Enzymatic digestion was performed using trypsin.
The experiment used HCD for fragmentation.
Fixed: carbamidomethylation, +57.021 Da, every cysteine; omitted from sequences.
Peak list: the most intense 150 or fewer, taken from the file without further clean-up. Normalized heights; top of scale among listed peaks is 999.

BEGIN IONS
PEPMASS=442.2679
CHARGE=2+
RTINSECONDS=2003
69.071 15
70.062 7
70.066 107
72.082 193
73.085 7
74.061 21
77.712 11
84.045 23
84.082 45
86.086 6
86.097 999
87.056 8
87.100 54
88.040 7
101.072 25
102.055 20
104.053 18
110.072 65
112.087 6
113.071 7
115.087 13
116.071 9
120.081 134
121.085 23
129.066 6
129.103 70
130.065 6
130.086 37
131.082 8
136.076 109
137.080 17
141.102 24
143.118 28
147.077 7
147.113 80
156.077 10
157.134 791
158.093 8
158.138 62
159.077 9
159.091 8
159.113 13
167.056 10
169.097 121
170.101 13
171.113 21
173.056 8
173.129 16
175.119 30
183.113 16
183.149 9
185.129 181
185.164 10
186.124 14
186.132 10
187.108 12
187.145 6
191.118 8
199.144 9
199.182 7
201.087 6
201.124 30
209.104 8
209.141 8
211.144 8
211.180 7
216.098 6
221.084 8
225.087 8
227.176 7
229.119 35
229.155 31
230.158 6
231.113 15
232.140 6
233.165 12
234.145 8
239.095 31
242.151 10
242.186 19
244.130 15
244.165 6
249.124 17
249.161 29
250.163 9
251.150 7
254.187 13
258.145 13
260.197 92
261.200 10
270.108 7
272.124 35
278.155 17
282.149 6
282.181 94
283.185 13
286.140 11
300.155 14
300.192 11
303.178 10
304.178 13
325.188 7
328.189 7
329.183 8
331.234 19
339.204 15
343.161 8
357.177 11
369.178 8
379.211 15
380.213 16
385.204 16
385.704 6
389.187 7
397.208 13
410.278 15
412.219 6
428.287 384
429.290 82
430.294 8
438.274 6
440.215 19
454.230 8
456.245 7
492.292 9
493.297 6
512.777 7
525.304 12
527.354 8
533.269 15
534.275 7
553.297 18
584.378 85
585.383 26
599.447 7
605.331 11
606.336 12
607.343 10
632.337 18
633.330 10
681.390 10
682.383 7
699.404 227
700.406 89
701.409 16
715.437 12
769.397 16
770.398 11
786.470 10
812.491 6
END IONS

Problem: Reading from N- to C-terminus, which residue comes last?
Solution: Residue: lysine (K).

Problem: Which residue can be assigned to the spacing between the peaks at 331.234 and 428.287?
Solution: That is a gap of 97.053, so it matches proline (P) (residue mass 97.053).

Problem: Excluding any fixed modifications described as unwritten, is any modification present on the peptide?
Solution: Nope.

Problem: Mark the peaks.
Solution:
- 147.11: y1
- 260.20: y2
- 331.23: y3
- 428.29: y4
- 527.35: y5
- 584.38: y6
- 699.40: y7
- 812.49: y8
- 185.13: b2
- 300.16: b3
- 357.18: b4
- 456.25: b5
- 553.30: b6
- 129.10: y1-H2O
- 130.09: y1-NH3
- 242.19: y2-H2O
- 410.28: y4-H2O
- 681.39: y7-H2O
- 682.38: y7-NH3
- 157.13: a2
- 329.18: a4
- 525.30: a6
- 141.10: int. PA-CO
- 169.10: int. PA
- 173.06: int. DG
- 201.12: int. LD-CO
- 229.12: int. LD
- 272.12: int. DGV
- 282.18: int. PAL
- 286.14: int. LDG
- 325.19: int. GVPA
- 369.18: int. DGVP
- 70.07: P immonium
- 72.08: V immonium
- 84.08: K-NH3 immonium
- 86.10: L/I immonium
- 88.04: D immonium
- 73.09: V immonium M+1
- 87.10: L/I immonium M+1
- 158.14: a2 M+1
- 170.10: int. PA M+1
- 186.13: b2 M+1
- 261.20: y2 M+1
- 283.19: int. PAL M+1
- 429.29: y4 M+1
- 430.29: y4 M+2
- 585.38: y6 M+1
- 700.41: y7 M+1
- 701.41: y7 M+2

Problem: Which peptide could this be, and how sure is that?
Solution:
#1 ALDGVPALK: almost certain

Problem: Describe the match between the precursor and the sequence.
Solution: The computed m/z is 442.2660; the error is therefore +4.3 ppm.

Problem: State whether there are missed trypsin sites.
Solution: No missed cleavages.